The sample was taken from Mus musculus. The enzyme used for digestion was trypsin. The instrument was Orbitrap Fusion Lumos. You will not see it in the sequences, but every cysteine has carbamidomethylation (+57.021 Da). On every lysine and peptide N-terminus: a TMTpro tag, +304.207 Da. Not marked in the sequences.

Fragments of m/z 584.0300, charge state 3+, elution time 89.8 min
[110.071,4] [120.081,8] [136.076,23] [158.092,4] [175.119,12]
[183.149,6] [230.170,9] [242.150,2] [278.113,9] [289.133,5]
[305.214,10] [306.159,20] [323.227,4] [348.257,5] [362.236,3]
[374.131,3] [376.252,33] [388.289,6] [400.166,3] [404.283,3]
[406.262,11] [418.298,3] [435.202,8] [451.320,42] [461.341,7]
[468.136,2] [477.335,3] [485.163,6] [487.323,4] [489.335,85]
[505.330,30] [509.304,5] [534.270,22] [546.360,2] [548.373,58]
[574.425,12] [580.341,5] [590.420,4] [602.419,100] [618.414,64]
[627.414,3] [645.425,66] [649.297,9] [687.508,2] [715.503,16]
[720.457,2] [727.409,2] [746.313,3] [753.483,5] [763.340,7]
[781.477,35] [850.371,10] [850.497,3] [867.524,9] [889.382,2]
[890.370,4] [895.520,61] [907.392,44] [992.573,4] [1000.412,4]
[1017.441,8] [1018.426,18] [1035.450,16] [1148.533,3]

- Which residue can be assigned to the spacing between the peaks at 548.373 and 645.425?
  Measured gap 97.052 versus residue mass 97.053: a match to proline (P).

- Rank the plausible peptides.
  TVLYNPLPPK
Certainty: 0.99
Next best: none close

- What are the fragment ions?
  m/z 136.076: imm(Y)
m/z 278.113: int. YN
m/z 305.214: tag ion
m/z 406.262: b1
m/z 451.320: y1
m/z 477.335: a2
m/z 487.323: b2-H2O
m/z 505.330: b2
m/z 548.373: y2
m/z 590.420: a3
m/z 618.414: b3
m/z 627.414: y3-H2O
m/z 645.425: y3
m/z 753.483: a4
m/z 781.477: b4
m/z 867.524: a5
m/z 895.520: b5
m/z 992.573: b6
Probably co-isolated: ALLIQGSNDVEMR, charge 3, m/z 583.99; its peaks: y1 175.119, y2 306.159, y3 435.202, b2 489.335, y4 534.270, b3 602.419, y5 649.297, b4 715.503, y6 763.340, y7 850.371, y8 907.392, y9 1035.450, y10 1148.533